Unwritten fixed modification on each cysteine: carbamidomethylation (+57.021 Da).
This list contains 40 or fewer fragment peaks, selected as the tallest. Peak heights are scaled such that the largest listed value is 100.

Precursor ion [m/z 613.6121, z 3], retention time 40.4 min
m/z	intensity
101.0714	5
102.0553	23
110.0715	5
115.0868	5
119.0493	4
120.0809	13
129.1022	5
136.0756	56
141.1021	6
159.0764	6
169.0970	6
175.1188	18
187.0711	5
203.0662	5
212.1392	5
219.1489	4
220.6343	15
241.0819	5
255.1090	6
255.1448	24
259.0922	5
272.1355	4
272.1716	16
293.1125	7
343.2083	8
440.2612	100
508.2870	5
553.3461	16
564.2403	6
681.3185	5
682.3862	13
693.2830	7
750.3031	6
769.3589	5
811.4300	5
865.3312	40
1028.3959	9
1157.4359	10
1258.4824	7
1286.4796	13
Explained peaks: {"imm. E": 102.0553, "imm. Y": 136.0756, "PA-CO internal": 141.1021, "EG-CO internal": 159.0764, "PA internal": 169.0970, "y1": 175.1188, "EG internal": 187.0711, "y4^2": 220.6343, "EE-H2O internal": 241.0819, "b2-NH3": 255.1090, "y2-NH3": 255.1448, "EE internal": 259.0922, "b2": 272.1355, "y2": 272.1716, "YE internal": 293.1125, "y3": 343.2083, "y4": 440.2612, "y5": 553.3461, "b4": 564.2403, "y6": 682.3862, "b5": 693.2830, "b6": 750.3031, "y7": 811.4300, "b7": 865.3312, "b8": 1028.3959, "b9": 1157.4359, "a10": 1258.4824, "b10": 1286.4796}
Possible identities: {"DRYEEGDYEELPAPR": 0.99}
PTMs: none
Calculated mass: 1837.8119 Da
Error: +1.4 ppm
Explained intensity: 87%
Cleavages seen: 12 of 14
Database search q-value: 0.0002
Protein: PRC-barrel domain-containing protein (Synpcc7942_2044, Q31LJ5)
Organism: Synechococcus elongatus
Stretches of unproven order: D1-R2, Y3-E4

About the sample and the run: The sample originates from Synechococcus elongatus PCC 7942 = FACHB-805. Proteolysis: trypsin. Spectra were acquired on Q Exactive.